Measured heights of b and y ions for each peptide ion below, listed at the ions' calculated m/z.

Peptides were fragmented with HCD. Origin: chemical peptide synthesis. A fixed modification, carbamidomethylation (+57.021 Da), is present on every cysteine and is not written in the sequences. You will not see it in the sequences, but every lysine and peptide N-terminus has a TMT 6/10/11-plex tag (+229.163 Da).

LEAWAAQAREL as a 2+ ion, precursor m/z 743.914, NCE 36
132.102 : 3 "y1+"
343.254 : 20 "b1+"
344.193 : 2 "y6++"
417.246 : 4 "y3+"
472.297 : 23 "b2+"
488.283 : 5 "y4+"
543.334 : 20 "b3+"
613.846 : 12 "b9++"
616.341 : 7 "y5+"
678.367 : 13 "b10++"
687.378 : 100 "y6+"
729.413 : 22 "b4+"
758.416 : 10 "y7+"
800.450 : 23 "b5+"
871.488 : 17 "b6+"
944.495 : 11 "y8+"
999.546 : 7 "b7+"
1015.532 : 17 "y9+"
1070.583 : 4 "b8+"
1144.575 : 19 "y10+"

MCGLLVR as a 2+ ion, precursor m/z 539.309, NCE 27
175.119 : 100 "y1+"
274.187 : 5 "y2+"
361.211 : 19 "b1+"
521.241 : 5 "b2+"
557.377 : 7 "y5+"
578.263 : 9 "b3+"
691.347 : 40 "b4+"
717.408 : 22 "y6+"
804.431 : 67 "b5+"
903.499 : 53 "b6+"

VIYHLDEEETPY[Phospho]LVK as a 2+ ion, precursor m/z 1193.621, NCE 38
329.239 : 90 "b1+"
376.276 : 100 "y1+"
442.323 : 87 "b2+"
475.344 : 27 "y2+"
550.303 : 3 "b7++"
588.428 : 18 "y3+"
605.386 : 60 "b3+"
614.824 : 3 "b8++"
679.346 : 3 "b9++"
729.869 : 2 "b10++"
742.445 : 41 "b4+"
778.396 : 1 "b11++"
831.458 : 2 "y4+"
855.529 : 12 "b5+"
928.511 : 40 "y5+"
970.556 : 26 "b6+"
1029.558 : 10 "y6+"
1099.599 : 9 "b7+"
1158.601 : 1 "y7+"
1228.641 : 7 "b8+"
1287.644 : 1 "y8+"
1357.684 : 9 "b9+"
1416.686 : 3 "y9+"
1458.731 : 5 "b10+"
1531.713 : 3 "y10+"
1644.797 : 1 "y11+"

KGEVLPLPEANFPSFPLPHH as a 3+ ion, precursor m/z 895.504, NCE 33
156.077 : 27 "y1+"
293.136 : 3 "y2+"
294.218 : 2 "b1++"
387.250 : 28 "b3++"
390.188 : 46 "y3+"
436.784 : 36 "b4++"
466.243 : 3 "y8++"
493.326 : 100 "b5++"
503.272 : 1 "y4+"
539.777 : 1 "y9++"
541.852 : 56 "b6++"
587.428 : 5 "b1+"
598.394 : 80 "b7++"
600.325 : 29 "y5+"
644.450 : 1 "b2+"
646.921 : 2 "b8++"
711.442 : 17 "b9++"
745.365 : 6 "y13++"
746.961 : 14 "b10++"
773.492 : 10 "b3+"
803.982 : 28 "b11++"
834.426 : 5 "y7+"
850.433 : 1 "y15++"
872.561 : 18 "b4+"
877.516 : 15 "b12++"
926.043 : 1 "b13++"
931.478 : 38 "y8+"
969.559 : 1 "b14++"
985.645 : 39 "b5+"
1078.547 : 6 "y9+"
1082.697 : 3 "b6+"
1192.590 : 6 "y10+"
1195.781 : 27 "b7+"
1263.627 : 6 "y11+"
1392.670 : 2 "y12+"
1421.877 : 1 "b9+"
1489.722 : 14 "y13+"
1606.957 : 2 "b11+"
1699.859 : 2 "y15+"

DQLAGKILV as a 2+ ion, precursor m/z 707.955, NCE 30
231.170 : 2 "y2+"
345.197 : 30 "b1+"
473.256 : 16 "b2+"
536.332 : 40 "b6++"
586.340 : 17 "b3+"
592.874 : 81 "b7++"
649.416 : 100 "b8++"
657.377 : 14 "b4+"
701.512 : 3 "y4+"
714.398 : 3 "b5+"
758.534 : 13 "y5+"
829.571 : 12 "y6+"
942.655 : 5 "y7+"
1070.714 : 7 "y8+"

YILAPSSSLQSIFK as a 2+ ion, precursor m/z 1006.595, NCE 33
376.276 : 34 "y1+"
393.234 : 54 "b1+"
506.318 : 63 "b2+"
523.344 : 33 "y2+"
619.402 : 75 "b3+"
636.428 : 9 "y3+"
661.880 : 5 "y10++"
690.439 : 100 "b4+"
697.398 : 2 "y11++"
723.460 : 15 "y4+"
851.519 : 7 "y5+"
874.524 : 2 "b6+"
961.556 : 2 "b7+"
964.603 : 3 "y6+"
1048.588 : 2 "b8+"
1051.635 : 4 "y7+"
1138.667 : 2 "y8+"
1161.672 : 2 "b9+"
1225.699 : 2 "y9+"
1289.730 : 2 "b10+"
1322.752 : 38 "y10+"
1376.762 : 2 "b11+"
1393.789 : 12 "y11+"
1489.846 : 1 "b12+"
1506.873 : 7 "y12+"
1619.957 : 3 "y13+"

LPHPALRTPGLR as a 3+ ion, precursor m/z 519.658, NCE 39
175.119 : 54 "y1+"
288.203 : 2 "y2+"
289.187 : 19 "b3++"
337.713 : 5 "b4++"
343.254 : 100 "b1+"
345.224 : 1 "y3+"
350.217 : 1 "y6++"
373.232 : 10 "b5++"
406.759 : 2 "y7++"
429.774 : 2 "b6++"
440.307 : 24 "b2+"
442.277 : 26 "y4+"
490.804 : 25 "y9++"
507.824 : 4 "b7++"
543.325 : 15 "y5+"
559.333 : 7 "y10++"
577.366 : 49 "b3+"
607.859 : 46 "y11++"
635.385 : 5 "b10++"
674.419 : 1 "b4+"
691.927 : 5 "b11++"
745.456 : 4 "b5+"
858.540 : 2 "b6+"
980.600 : 10 "y9+"
1117.659 : 1 "y10+"

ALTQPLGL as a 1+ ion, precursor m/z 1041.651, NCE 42
189.123 : 3 "y2+"
301.207 : 100 "b1+"
302.207 : 2 "y3+"
399.260 : 3 "y4+"
414.291 : 64 "b2+"
515.339 : 35 "b3+"
643.398 : 12 "b4+"

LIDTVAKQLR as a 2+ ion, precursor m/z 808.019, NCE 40
175.119 : 49 "y1+"
288.203 : 7 "y2+"
343.254 : 100 "b1+"
416.262 : 8 "y3+"
422.782 : 1 "y5++"
456.338 : 23 "b2+"
472.316 : 2 "y6++"
522.840 : 21 "y7++"
571.365 : 62 "b3+"
600.392 : 7 "b7++"
636.896 : 3 "y9++"
664.421 : 7 "b8++"
672.413 : 19 "b4+"
720.963 : 4 "b9++"
771.481 : 12 "b5+"
773.519 : 6 "y4+"
842.518 : 11 "b6+"
844.557 : 11 "y5+"
943.625 : 6 "y6+"
1044.673 : 33 "y7+"
1159.700 : 11 "y8+"
1199.776 : 2 "b7+"
1272.784 : 14 "y9+"

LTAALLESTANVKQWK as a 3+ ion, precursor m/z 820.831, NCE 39
343.254 : 88 "b1+"
376.276 : 74 "y1+"
444.302 : 55 "b2+"
515.339 : 55 "b3+"
524.339 : 25 "y4++"
562.355 : 56 "y2+"
573.874 : 20 "y5++"
586.376 : 98 "b4+"
630.895 : 25 "y6++"
666.414 : 19 "y7++"
690.414 : 42 "y3+"
699.460 : 100 "b5+"
716.937 : 10 "y8++"
760.453 : 29 "y9++"
812.544 : 44 "b6+"
824.975 : 20 "y10++"
881.517 : 19 "y11++"
886.040 : 16 "b13++"
938.059 : 13 "y12++"
941.587 : 28 "b7+"
950.069 : 14 "b14++"
973.577 : 12 "y13++"
1009.096 : 8 "y14++"
1028.619 : 11 "b8+"
1043.109 : 6 "b15++"
1047.672 : 24 "y4+"
1059.620 : 20 "y15++"
1129.667 : 5 "b9+"
1146.740 : 7 "y5+"
1200.704 : 3 "b10+"
1260.783 : 8 "y6+"
1314.747 : 6 "b11+"
1331.820 : 5 "y7+"
1413.815 : 4 "b12+"
1432.868 : 4 "y8+"
1519.900 : 5 "y9+"
1648.942 : 3 "y10+"

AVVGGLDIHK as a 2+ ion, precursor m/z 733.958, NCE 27
301.207 : 40 "b1+"
376.276 : 100 "y1+"
400.276 : 48 "b2+"
499.344 : 42 "b3+"
513.335 : 34 "y2+"
556.366 : 11 "b4+"
613.387 : 11 "b5+"
626.419 : 89 "y3+"
726.471 : 19 "b6+"
741.446 : 19 "y4+"
841.498 : 67 "b7+"
854.530 : 7 "y5+"
911.551 : 14 "y6+"
954.582 : 24 "b8+"
968.573 : 40 "y7+"
1067.641 : 33 "y8+"
1091.641 : 22 "b9+"
1166.709 : 20 "y9+"

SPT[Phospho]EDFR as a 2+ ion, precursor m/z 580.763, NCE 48
175.119 : 45 "y1+"
317.202 : 28 "b1+"
322.187 : 100 "y2+"
437.214 : 4 "y3+"

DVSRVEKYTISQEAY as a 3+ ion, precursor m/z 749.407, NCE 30
182.081 : 100 "y1+"
253.118 : 47 "y2+"
344.203 : 16 "b4++"
345.197 : 47 "b1+"
444.266 : 11 "b2+"
458.258 : 32 "b6++"
636.887 : 11 "b7++"
666.356 : 5 "y9++"
718.419 : 16 "b8++"
768.943 : 42 "b9++"
825.485 : 37 "b10++"
869.001 : 32 "b11++"
915.510 : 16 "b6+"
933.030 : 47 "b12++"
951.512 : 26 "y14++"
997.552 : 74 "b13++"
1033.070 : 26 "b14++"

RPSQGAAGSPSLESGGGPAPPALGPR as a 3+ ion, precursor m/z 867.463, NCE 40
175.119 : 13 "y1+"
272.172 : 9 "y2+"
305.687 : 13 "y6++"
329.193 : 19 "y3+"
354.214 : 24 "y7++"
378.222 : 6 "b5++"
386.271 : 30 "b1+"
413.740 : 14 "b6++"
442.277 : 13 "y4+"
449.259 : 17 "b7++"
477.770 : 28 "b8++"
513.314 : 13 "y5+"
521.286 : 45 "b9++"
569.812 : 7 "b10++"
610.367 : 41 "y6+"
613.328 : 44 "b11++"
669.870 : 8 "b12++"
698.415 : 4 "b4+"
707.420 : 100 "y7+"
734.391 : 18 "b13++"
755.436 : 4 "b5+"
778.457 : 15 "y8+"
826.473 : 8 "b6+"
834.929 : 3 "b16++"
863.440 : 7 "b17++"
875.510 : 40 "y9+"
897.510 : 9 "b7+"
932.531 : 19 "y10+"
954.532 : 19 "b8+"
989.553 : 28 "y11+"
1041.564 : 39 "b9+"
1046.574 : 40 "y12+"
1133.606 : 57 "y13+"
1225.649 : 13 "b11+"
1262.649 : 29 "y14+"
1338.733 : 5 "b12+"
1375.733 : 8 "y15+"
1462.765 : 7 "y16+"
1467.775 : 7 "b13+"